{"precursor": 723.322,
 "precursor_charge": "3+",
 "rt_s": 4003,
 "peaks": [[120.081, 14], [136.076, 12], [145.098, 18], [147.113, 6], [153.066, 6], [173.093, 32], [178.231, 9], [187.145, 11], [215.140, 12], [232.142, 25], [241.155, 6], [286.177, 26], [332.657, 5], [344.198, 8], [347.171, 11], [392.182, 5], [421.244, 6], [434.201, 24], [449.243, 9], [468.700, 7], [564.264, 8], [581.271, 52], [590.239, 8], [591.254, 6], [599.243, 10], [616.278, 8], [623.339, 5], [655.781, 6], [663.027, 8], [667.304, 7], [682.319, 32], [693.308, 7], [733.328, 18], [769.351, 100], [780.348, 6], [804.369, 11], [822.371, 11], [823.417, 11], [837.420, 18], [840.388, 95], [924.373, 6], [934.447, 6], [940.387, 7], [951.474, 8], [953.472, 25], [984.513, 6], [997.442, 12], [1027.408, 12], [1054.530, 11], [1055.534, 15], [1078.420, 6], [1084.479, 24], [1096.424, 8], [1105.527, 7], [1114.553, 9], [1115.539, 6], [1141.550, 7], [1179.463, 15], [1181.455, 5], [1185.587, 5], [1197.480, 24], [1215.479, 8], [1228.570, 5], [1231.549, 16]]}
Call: TALYDESC[Carbamidomethyl]SSTLASTFSN[Deamidated]GR
P(correct): 0.99
Calculated monoisotopic mass: 2166.9375 Da
Bond coverage: 17 of 19
From protein: Neuroendocrine convertase 2 (Pcsk2, P21661)
Observed mass: 2166.944 Da
Order taken from the database: T1-A2, G19-R20
Fragment ions:
- y2+, 232.14
- y3+, 347.17
- y4+, 434.20
- y5+, 581.27
- y6+, 682.32
- y7+, 769.35
- y8+, 840.39
- y9+, 953.47
- y10+, 1054.53
- y11+, 1141.55
- y12+, 1228.57
- b2+, 173.09
- b3+, 286.18
- b4+, 449.24
- b5+, 564.26
- b6+, 693.31
- b7+, 780.35
- b8+, 940.39
- b9+, 1027.41
- b11+, 1215.48
- y6-H2O++, 332.66
- y8-H2O+, 822.37
- b10-H2O+, 1096.42
- b11-H2O+, 1197.48
- a2+, 145.10
- a4+, 421.24
- prec++, 1084.48
- TL-CO internal, 187.15
- TL internal, 215.14
- LYD internal, 392.18
- imm F, 120.08
- imm Y, 136.08
- y10+ iso1, 1055.53

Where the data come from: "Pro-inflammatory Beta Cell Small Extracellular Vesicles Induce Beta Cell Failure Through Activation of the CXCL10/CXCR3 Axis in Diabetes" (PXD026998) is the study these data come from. Species: Mus musculus. Recorded for this sample: strain: MIN6; material: small extracellular vesicles from beta cells. Peptides were produced with trypsin as the protease. The peptide ions were fragmented by HCD; the mass spectrometer was Orbitrap Fusion Lumos.